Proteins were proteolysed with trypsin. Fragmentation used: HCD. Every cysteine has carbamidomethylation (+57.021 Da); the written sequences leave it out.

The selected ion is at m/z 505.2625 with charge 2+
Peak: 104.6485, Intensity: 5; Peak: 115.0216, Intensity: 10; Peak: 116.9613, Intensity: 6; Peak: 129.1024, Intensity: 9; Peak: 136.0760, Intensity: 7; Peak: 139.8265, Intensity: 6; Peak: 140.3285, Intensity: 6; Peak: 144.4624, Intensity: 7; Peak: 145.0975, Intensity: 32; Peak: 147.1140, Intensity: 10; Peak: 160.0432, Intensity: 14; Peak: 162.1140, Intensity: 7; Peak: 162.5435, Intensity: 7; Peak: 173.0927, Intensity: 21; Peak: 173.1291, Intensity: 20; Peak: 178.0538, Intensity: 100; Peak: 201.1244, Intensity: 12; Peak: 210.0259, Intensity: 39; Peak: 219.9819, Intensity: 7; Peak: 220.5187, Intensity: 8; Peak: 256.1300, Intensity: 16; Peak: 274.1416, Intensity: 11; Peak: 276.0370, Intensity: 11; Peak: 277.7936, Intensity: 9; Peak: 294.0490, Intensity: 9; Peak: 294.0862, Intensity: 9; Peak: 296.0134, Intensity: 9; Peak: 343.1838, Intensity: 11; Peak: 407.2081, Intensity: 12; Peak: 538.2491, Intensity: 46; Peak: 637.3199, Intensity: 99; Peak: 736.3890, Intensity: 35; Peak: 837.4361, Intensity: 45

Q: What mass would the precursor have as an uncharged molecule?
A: The calculation (m/z − 1.00728) × 2 returns 1008.510 Da.

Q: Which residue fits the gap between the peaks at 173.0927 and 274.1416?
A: Difference 101.0489, in line with threonine (T) (residue mass 101.0477).

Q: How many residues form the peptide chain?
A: It has 9 residues.

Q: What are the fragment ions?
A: y5 (637.3199); y4 (538.2491); y7 (837.4361); y6 (736.3890); a2 (145.0975); b2 (173.0927); int. TV-CO (173.1291); b3-H2O (256.1300); int. TV (201.1244); y3 (407.2081); b3 (274.1416)

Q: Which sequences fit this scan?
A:
1. TATVVMMTR (secure, 99%)